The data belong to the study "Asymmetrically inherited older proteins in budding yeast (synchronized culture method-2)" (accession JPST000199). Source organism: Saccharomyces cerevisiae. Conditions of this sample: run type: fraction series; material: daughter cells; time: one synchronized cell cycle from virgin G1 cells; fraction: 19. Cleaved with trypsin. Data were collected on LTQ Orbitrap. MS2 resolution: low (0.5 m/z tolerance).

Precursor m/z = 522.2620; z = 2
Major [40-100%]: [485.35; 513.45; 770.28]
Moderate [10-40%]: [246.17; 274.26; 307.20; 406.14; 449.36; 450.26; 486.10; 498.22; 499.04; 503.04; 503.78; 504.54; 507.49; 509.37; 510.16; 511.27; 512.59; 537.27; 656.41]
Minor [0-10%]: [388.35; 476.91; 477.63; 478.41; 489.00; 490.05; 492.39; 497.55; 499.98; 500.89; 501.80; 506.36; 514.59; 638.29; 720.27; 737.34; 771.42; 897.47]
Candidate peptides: no reliable match
Precursor neutral mass: 1042.509 Da